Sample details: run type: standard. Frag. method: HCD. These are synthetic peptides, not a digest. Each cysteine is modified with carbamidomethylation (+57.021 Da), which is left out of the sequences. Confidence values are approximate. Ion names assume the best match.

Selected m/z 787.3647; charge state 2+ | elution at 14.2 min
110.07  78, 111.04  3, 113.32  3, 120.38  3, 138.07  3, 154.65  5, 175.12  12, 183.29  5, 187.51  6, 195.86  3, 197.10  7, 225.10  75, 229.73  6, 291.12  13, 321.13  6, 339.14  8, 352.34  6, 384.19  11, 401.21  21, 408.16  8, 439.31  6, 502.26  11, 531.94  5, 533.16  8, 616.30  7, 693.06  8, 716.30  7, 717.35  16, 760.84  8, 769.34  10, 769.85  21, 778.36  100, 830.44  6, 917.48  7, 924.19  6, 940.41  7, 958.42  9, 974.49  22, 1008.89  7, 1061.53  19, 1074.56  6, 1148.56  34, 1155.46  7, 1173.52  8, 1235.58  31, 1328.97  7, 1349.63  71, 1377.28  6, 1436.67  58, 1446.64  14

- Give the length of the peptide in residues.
  It has 15 residues.

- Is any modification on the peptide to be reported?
  No reportable modification.

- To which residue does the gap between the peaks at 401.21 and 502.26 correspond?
  The residue mass of threonine (T) is 101.05, which matches the gap of 101.05.

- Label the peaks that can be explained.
  110.07: Imm-H, 175.12: y(1)+, 197.10: a(2)+, 225.10: b(2)+, 321.13: b(3)-H2O+, 339.14: b(3)+, 384.19: y(3)-NH3+, 401.21: y(3)+, 408.16: b(4)-H2O+, 502.26: y(4)+, 616.30: y(5)+, 717.35: y(6)+, 778.36: parent-H2O++, 830.44: y(7)+, 917.48: y(8)+, 940.41: b(10)-H2O+, 958.42: b(10)+, 974.49: y(9)+, 1061.53: y(10)+, 1148.56: y(11)+, 1173.52: b(12)+, 1235.58: y(12)+, 1349.63: y(13)+, 1436.67: y(14)+

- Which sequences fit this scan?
  HSNSSSGSLTNTPER
Match probability: 99%
Other contenders: nothing close

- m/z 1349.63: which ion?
  m/z 1349.63: y(13)+, the last 13 residues (NSSSGSLTNTPER), charge 1+.

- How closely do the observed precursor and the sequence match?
  Taking 787.3637 as the calculated m/z, the error equals +1.3 ppm.

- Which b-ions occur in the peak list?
  b2, b3, b10 and b12.

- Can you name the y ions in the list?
  y1, y3, y4, y5, y6, y7, y8, y9, y10, y11, y12, y13 and y14.